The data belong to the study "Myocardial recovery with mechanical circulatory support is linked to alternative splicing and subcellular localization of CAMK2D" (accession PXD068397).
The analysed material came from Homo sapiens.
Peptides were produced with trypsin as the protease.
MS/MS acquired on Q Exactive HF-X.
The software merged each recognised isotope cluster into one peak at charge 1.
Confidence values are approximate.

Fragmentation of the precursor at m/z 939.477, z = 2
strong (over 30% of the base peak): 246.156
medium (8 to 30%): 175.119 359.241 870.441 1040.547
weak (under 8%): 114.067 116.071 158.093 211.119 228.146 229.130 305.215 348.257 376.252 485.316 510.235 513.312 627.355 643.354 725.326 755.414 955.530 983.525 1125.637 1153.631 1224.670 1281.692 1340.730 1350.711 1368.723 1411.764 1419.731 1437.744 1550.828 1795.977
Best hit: [TMTpro]-AHNQDLGLAGSC[Trioxidation]LAR
Match probability: 90%
Modifications: a TMTpro tag on the N-terminus and trioxidation on C12
Elemental formula: C70[13C]7H129N23[15N]2O27S
Theoretical neutral mass: 1876.9386 Da
Backbone bonds with an ion: 14 of 14
Residues the ladder does not order: none
Labelled peaks:
158.093 → y1-NH3
175.119 → y1
228.146 → y2-H2O
229.130 → y2-NH3
246.156 → y2
305.215 → whole tag
348.257 → a1
359.241 → y3
376.252 → b1
485.316 → a2
510.235 → y4
513.312 → b2
627.355 → b3
725.326 → y7
755.414 → b4
870.441 → b5
955.530 → a6
983.525 → b6
1040.547 → b7
1125.637 → a8
1153.631 → b8
1224.670 → b9
1281.692 → b10
1340.730 → a11
1350.711 → b11-H2O
1368.723 → b11